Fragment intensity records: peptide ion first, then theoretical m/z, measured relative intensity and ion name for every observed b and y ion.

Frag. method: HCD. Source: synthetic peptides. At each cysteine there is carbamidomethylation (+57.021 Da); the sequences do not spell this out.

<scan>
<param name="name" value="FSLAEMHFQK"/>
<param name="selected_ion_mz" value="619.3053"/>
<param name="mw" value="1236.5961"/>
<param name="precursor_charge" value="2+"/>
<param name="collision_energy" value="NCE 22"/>
<mz_values>147.113 235.108 422.240 502.255 545.771 559.299 690.339 819.382 890.419 1003.503 1091.498</mz_values>
<intensity_values>200 400 200 1000 600 200 400 600 800 400 200</intensity_values>
<annotation>"y1" "b2" "y3" "y8^2" "y9^2" "y4" "y5" "y6" "y7" "y8" "b9"</annotation>
</scan>

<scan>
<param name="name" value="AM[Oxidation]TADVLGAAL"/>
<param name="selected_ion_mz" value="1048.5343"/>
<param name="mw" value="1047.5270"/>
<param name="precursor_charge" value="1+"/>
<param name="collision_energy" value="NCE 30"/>
<mz_values>219.080 320.127 391.165 444.282 506.192 605.260 718.344 775.365 846.403</mz_values>
<intensity_values>700 450 380 270 1000 890 360 330 390</intensity_values>
<annotation>"b2" "b3" "b4" "y5" "b5" "b6" "b7" "b8" "b9"</annotation>
</scan>

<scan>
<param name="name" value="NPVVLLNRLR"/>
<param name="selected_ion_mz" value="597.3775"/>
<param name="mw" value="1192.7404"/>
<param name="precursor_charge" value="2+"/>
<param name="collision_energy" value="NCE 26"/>
<mz_values>175.119 212.103 288.203 311.171 410.240 491.830 523.324 540.356 558.347 671.431 784.515 883.584 906.552 1019.636</mz_values>
<intensity_values>1000 300 120 740 450 170 330 380 130 150 390 400 130 800</intensity_values>
<annotation>"y1" "b2" "y2" "b3" "b4" "y8^2" "b5" "y9^2" "y4" "y5" "y6" "y7" "b8" "b9"</annotation>
</scan>

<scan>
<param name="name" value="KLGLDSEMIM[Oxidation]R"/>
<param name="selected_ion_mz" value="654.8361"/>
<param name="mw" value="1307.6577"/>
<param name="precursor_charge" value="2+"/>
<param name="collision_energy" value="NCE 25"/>
<mz_values>175.119 242.186 299.208 322.154 412.292 505.736 527.319 566.279 590.789 695.321 743.393 782.354 874.434 897.380 987.518 1010.465 1067.486 1134.553 1180.570</mz_values>
<intensity_values>135 219 31 21 115 21 323 104 177 62 73 437 52 406 73 104 1000 52 479</intensity_values>
<annotation>"y1" "b2" "b3" "y2" "b4" "y8^2" "b5" "y4" "y10^2" "y5" "b7" "y6" "b8" "y7" "b9" "y8" "y9" "b10" "y10"</annotation>
</scan>

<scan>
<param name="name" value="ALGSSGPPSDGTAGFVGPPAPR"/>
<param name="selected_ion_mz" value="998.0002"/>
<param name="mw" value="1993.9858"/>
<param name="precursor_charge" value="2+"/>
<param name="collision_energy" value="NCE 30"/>
<mz_values>175.119 185.128 242.150 272.172 329.182 440.262 473.235 537.314 570.288 594.336 693.404 713.360 754.373 761.886 790.397 833.913 840.473 869.400 877.429 897.494 905.940 968.531 1027.469 1069.579 1126.600 1241.627 1328.659 1401.664 1425.712 1522.765 1579.786 1666.818</mz_values>
<intensity_values>10 40 20 100 10 30 20 190 10 360 110 40 10 1000 150 40 40 50 20 140 40 110 10 40 200 80 60 20 180 110 50 20</intensity_values>
<annotation>"y1" "b2" "b3" "y2" "b4" "y4" "b6" "y5" "b7" "y6" "y7" "y15^2" "b9" "y16^2" "y17^2" "y18^2" "y8" "b10" "y19^2" "y9" "y20^2" "y10" "b12" "y11" "y12" "y13" "y14" "b16" "y15" "y16" "y17" "y18"</annotation>
</scan>

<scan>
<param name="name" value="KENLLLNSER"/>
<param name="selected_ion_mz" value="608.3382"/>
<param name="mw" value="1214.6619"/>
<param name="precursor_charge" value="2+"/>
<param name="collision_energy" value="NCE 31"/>
<mz_values>175.119 258.145 304.162 372.188 391.194 485.272 505.237 598.356 618.321 711.440 731.405 844.489 958.532 1041.557 1087.574</mz_values>
<intensity_values>270 100 20 70 100 110 350 170 790 80 860 320 1000 50 750</intensity_values>
<annotation>"y1" "b2" "y2" "b3" "y3" "b4" "y4" "b5" "y5" "b6" "y6" "y7" "y8" "b9" "y9"</annotation>
</scan>

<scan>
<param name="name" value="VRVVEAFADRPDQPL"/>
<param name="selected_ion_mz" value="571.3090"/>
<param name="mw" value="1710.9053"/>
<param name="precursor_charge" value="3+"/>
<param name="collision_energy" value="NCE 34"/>
<mz_values>132.102 229.155 256.177 454.314 572.317 583.356 654.393 678.357 725.394 742.386 801.462 840.421 911.458 987.526</mz_values>
<intensity_values>10 480 20 20 70 100 180 1000 10 560 60 30 40 40</intensity_values>
<annotation>"y1" "y2" "b2" "b4" "b10^2" "b5" "b6" "b12^2" "y6" "b13^2" "b7" "y7" "y8" "b9"</annotation>
</scan>

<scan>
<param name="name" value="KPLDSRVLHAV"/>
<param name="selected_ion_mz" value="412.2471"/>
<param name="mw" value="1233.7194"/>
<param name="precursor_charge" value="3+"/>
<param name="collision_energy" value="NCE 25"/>
<mz_values>118.086 189.123 226.155 391.238 448.751 454.266 455.279 505.293 523.809 553.819 559.327 781.468 896.495</mz_values>
<intensity_values>120 120 10 940 10 340 90 80 320 1000 120 40 20</intensity_values>
<annotation>"y1" "y2" "b2" "y7^2" "y8^2" "b4" "b8^2" "y9^2" "b9^2" "y10^2" "b10^2" "y7" "y8"</annotation>
</scan>

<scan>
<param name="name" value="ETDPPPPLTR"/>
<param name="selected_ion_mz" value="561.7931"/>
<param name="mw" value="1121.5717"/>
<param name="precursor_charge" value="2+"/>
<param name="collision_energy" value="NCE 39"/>
<mz_values>175.119 231.098 276.167 292.182 340.708 389.235 486.303 583.356 680.409 777.462</mz_values>
<intensity_values>140 40 10 440 550 240 390 950 1000 670</intensity_values>
<annotation>"y1" "b2" "y2" "y5^2" "y6^2" "y7^2" "y4" "y5" "y6" "y7"</annotation>
</scan>

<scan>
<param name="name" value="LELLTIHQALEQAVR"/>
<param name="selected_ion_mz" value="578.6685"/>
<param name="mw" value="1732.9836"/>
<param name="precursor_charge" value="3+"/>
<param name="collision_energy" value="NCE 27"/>
<mz_values>175.119 243.134 345.224 356.218 473.283 510.298 526.286 582.828 602.326 633.352 689.894 715.410 746.436 786.447 810.957 914.505 1019.588 1051.564</mz_values>
<intensity_values>20 350 10 80 40 10 130 60 50 230 330 40 1000 60 250 70 20 70</intensity_values>
<annotation>"y1" "b2" "y3" "b3" "y4" "b9^2" "y9^2" "y10^2" "y5" "y11^2" "y12^2" "y6" "y13^2" "y7" "y14^2" "y8" "b9" "y9"</annotation>
</scan>

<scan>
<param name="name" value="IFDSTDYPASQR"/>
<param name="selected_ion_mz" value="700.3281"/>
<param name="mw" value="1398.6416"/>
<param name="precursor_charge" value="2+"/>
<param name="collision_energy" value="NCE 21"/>
<mz_values>261.160 376.187 390.210 461.247 463.219 558.299 564.266 570.252 643.786 679.293 721.363 836.390 842.357 937.437 1024.469 1139.496 1286.565</mz_values>
<intensity_values>480 360 80 50 130 940 100 80 210 260 460 400 300 210 310 1000 70</intensity_values>
<annotation>"b2" "b3" "y3" "y4" "b4" "y5" "b5" "y10^2" "y11^2" "b6" "y6" "y7" "b7" "y8" "y9" "y10" "y11"</annotation>
</scan>